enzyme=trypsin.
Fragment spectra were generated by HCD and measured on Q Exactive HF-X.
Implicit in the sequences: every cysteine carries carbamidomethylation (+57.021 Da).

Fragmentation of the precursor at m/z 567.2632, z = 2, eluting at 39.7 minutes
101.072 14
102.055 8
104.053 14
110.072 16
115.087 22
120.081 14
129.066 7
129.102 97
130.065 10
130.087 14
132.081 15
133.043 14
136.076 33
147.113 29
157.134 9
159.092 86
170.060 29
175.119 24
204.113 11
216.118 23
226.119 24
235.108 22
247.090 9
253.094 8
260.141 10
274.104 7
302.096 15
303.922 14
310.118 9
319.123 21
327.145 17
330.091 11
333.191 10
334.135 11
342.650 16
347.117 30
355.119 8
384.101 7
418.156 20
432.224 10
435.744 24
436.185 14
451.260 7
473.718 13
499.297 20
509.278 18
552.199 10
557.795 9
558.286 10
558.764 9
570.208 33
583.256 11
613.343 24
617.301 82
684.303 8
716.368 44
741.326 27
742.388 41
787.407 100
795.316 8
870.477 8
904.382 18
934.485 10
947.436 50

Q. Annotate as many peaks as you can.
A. {"175.119": "y1", "432.224": "y3", "617.301": "y5", "716.368": "y6", "787.407": "y7", "947.436": "y8", "347.117": "b2", "418.156": "b3", "319.123": "a2", "101.072": "Q immonium", "102.055": "E immonium", "133.043": "C(cam) immonium", "159.092": "W immonium"}

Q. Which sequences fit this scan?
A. WCAVGQQER 99%
Likely interfering peptide: CGHSQPQYGTFCEK (3+, m/z 566.91): y1 147.113, b3 355.119, y3 436.185, b5 570.208, y4 583.256, y5 684.303, y6 741.326, b7 795.316, y7 904.382